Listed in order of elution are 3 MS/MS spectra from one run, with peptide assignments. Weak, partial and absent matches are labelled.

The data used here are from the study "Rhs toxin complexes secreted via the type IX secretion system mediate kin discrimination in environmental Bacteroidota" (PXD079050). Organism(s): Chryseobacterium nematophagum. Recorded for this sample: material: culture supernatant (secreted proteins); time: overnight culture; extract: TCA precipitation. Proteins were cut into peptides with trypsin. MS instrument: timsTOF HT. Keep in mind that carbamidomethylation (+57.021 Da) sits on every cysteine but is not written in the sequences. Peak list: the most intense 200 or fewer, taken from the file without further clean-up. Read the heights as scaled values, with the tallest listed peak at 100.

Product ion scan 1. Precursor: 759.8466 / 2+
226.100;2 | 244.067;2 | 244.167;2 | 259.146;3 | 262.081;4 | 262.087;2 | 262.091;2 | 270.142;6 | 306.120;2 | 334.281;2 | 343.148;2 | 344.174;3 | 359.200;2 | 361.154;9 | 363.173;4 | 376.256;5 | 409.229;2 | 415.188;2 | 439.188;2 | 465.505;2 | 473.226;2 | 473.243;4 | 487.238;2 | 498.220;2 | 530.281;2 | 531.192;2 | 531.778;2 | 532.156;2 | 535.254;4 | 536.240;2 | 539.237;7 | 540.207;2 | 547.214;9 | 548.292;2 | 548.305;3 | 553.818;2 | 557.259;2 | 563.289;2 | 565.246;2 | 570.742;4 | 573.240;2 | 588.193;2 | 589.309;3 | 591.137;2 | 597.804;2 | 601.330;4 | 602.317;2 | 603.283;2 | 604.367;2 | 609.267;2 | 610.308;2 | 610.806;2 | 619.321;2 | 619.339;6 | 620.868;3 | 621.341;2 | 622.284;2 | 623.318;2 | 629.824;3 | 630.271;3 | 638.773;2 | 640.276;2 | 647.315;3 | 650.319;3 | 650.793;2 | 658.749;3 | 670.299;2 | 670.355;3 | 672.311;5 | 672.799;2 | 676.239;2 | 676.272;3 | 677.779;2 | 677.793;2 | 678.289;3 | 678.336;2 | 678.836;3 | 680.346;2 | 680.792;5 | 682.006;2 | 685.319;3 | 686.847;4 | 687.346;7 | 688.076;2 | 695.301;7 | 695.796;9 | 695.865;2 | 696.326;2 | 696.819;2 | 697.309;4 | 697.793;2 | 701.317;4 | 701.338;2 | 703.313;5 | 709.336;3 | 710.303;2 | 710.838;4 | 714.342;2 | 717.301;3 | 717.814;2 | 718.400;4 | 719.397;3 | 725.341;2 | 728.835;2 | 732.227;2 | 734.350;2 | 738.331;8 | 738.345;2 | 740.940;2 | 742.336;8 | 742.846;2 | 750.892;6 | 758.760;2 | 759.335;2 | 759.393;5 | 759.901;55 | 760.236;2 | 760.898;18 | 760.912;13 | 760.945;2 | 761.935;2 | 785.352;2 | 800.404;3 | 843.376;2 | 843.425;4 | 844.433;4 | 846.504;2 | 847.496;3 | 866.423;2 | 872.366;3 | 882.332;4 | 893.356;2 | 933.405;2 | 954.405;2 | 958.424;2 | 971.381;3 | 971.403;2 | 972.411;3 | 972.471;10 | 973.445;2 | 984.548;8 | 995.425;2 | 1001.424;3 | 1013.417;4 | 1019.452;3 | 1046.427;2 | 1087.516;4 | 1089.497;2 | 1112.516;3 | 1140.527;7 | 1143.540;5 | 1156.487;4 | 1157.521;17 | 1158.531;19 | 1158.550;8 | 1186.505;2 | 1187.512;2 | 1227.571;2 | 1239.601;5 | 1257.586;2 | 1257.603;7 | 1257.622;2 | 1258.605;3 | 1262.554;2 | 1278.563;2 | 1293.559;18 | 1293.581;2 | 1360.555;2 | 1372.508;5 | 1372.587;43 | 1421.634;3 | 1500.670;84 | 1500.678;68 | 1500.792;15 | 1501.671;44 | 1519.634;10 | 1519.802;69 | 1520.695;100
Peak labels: no ion series assigned
Candidate: no peptide assigned

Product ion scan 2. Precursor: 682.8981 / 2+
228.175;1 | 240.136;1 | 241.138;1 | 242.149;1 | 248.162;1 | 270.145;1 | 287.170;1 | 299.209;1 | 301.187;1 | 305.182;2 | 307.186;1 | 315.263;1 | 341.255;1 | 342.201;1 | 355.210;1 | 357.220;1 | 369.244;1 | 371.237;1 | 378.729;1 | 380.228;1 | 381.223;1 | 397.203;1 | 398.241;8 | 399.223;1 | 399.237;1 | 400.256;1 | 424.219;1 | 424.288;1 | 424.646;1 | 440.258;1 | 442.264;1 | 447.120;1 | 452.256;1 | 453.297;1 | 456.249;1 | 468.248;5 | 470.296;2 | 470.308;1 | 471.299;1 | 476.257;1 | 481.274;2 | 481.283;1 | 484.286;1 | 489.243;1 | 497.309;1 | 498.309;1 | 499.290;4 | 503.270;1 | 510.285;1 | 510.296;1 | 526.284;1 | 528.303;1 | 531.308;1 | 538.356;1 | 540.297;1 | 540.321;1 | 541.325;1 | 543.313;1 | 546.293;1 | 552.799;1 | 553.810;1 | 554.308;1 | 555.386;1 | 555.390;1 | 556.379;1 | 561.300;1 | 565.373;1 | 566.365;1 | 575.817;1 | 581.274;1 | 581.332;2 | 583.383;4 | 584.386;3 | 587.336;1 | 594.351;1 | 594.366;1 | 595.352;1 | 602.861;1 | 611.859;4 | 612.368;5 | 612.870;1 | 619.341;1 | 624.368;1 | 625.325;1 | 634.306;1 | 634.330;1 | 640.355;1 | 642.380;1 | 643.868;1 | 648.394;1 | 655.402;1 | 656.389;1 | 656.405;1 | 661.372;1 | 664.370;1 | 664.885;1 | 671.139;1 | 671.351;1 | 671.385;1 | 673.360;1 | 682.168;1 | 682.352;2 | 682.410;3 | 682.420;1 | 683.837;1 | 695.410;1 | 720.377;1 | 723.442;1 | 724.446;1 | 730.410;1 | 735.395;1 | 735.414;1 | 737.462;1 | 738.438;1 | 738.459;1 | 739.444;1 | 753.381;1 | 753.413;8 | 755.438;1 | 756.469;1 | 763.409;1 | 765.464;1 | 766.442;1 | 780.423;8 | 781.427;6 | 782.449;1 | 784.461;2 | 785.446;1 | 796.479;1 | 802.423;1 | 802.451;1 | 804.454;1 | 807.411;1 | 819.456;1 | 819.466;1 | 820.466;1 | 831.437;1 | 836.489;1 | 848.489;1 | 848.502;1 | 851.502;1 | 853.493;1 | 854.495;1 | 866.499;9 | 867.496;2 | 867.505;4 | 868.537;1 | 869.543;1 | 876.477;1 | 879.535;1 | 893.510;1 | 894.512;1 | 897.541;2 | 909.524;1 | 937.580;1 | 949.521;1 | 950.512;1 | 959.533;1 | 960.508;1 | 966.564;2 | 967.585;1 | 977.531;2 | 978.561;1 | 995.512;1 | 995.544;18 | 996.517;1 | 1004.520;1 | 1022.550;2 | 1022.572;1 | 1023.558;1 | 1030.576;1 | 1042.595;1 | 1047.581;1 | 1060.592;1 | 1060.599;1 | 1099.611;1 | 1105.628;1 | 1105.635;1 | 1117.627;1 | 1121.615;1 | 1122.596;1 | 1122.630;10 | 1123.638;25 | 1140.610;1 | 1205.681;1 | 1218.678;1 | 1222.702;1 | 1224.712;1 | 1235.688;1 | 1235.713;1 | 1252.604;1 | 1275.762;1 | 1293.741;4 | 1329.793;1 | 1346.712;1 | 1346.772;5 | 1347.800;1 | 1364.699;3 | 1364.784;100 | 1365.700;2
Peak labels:
ion	m/z
y3 +ASK	305.182
y5 +YI	581.332
y11++	575.817
b4	357.220
b5 +L	470.296
b7 +NS	671.385
b8 +L	784.461
b10 +YI	1060.599
b12 +AS	1218.678
y3-H2O	287.170
y4-H2O	400.256
y10-H2O++	531.308
b8-H2O	766.442
b10-H2O	1042.595
parent	1364.784
b5 iso1	471.299
Candidate: TLAALNSLYIASK - 45%; alternatively TLAALNSLIYASK - 10%

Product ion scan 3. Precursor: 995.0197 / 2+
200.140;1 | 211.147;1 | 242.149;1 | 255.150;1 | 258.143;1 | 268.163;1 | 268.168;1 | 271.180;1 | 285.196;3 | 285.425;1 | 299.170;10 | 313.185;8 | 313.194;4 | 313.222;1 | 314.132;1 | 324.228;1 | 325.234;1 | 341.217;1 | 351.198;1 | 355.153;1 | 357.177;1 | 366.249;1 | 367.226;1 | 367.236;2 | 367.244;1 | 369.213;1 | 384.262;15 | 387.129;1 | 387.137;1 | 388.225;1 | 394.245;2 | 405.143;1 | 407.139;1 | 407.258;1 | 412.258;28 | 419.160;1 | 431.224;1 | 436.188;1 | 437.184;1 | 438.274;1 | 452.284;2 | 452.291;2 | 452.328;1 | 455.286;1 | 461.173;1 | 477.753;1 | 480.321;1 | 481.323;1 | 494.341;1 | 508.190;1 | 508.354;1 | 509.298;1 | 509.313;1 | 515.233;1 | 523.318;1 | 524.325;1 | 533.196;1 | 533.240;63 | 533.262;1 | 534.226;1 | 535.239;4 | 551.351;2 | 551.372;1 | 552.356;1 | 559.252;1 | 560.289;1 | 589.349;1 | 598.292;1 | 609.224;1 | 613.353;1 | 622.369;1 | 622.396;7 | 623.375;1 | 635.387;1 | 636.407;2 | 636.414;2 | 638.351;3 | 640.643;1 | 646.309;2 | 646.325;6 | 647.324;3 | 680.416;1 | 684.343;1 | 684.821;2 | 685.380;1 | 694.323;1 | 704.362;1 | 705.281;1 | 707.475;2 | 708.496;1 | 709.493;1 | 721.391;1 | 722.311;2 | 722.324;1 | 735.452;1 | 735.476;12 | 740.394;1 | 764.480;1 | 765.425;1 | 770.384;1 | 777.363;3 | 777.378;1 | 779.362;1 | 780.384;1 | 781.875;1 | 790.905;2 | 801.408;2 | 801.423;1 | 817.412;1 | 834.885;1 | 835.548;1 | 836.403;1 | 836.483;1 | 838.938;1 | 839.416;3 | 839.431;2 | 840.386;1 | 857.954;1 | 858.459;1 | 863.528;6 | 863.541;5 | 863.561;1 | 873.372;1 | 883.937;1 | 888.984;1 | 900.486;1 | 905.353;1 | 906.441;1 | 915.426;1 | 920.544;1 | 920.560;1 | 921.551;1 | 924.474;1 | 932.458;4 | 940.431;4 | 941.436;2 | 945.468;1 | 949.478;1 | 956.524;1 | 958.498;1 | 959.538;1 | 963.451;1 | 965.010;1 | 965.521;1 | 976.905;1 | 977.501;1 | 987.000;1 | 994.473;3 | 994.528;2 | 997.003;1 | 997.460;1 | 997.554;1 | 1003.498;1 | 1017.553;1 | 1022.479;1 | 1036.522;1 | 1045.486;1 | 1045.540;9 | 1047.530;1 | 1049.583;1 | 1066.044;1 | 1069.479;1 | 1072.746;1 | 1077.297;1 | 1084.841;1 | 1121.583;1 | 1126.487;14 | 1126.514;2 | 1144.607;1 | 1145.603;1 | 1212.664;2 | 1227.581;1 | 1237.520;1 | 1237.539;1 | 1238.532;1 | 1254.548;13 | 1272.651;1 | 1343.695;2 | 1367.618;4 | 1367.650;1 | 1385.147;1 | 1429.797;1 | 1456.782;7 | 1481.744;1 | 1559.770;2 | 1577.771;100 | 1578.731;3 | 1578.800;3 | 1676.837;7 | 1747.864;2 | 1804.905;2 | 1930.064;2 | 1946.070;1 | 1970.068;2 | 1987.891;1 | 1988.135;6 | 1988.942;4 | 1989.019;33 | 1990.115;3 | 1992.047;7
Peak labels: no ion series assigned
Candidate: no confident match